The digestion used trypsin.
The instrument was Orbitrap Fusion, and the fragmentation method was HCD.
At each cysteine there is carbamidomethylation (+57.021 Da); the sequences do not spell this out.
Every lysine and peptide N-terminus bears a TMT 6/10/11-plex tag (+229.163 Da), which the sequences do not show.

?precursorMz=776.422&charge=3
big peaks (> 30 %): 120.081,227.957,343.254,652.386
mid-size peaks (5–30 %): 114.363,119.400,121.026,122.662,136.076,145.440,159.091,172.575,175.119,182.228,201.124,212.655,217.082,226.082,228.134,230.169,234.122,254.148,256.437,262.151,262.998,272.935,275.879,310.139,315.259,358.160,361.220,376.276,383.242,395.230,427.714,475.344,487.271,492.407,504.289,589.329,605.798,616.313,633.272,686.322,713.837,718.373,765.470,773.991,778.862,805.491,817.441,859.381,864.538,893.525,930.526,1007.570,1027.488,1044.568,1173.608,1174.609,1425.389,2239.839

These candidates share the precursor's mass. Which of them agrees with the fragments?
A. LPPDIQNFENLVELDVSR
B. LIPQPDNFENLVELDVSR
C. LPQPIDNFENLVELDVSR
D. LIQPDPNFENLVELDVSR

A, LPPDIQNFENLVELDVSR. A count of matched b and y ions gives 14 for A, 12 for B, 12 for C and 12 for D.

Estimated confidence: firm
Fragment ions: 120.081 imm F, 175.119 y1, 228.134 internal NL, 230.169 whole tag, 262.151 y2, 310.139 internal PPD, 315.259 a1, 343.254 b1, 358.160 internal ELD, 361.220 y3, 589.329 y5, 652.386 b4, 718.373 y6, 765.470 b5, 817.441 y7, 893.525 b6, 930.526 y8, 1007.570 b7, 1044.568 y9, 1173.608 y10